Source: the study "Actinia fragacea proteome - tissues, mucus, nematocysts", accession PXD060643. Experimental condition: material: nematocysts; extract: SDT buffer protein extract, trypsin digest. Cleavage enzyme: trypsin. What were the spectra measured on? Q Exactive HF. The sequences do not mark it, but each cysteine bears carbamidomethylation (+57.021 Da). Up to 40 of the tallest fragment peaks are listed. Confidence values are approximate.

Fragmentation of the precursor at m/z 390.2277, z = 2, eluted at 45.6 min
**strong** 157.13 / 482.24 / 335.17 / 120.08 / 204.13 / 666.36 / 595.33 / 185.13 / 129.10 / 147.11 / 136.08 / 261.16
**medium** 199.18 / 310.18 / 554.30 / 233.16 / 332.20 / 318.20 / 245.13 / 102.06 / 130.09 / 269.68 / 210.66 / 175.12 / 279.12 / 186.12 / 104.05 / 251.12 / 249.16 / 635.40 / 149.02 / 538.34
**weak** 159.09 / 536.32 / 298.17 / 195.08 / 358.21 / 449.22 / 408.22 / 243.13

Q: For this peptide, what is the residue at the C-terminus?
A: Lysine (K)

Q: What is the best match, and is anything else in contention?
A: LAIFMGK, probability 99%

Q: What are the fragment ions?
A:
imm M	104.05
imm F	120.08
y1-18	129.10
y1-17	130.09
y1	147.11
a2	157.13
b2	185.13
y2-18	186.12
y2	204.13
int. IF-28	233.16
int. FM-28	251.12
int. IF	261.16
int. FM	279.12
y5(2+)	298.17
int. AIF	332.20
y3	335.17
int. IFMG	449.22
y4	482.24
y5	595.33
y6	666.36

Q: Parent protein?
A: Acyl-CoA dehydrogenase family member 10-like (LOC116292790, A0A6P8HTJ2, Actinia tenebrosa), residues 808 to 814.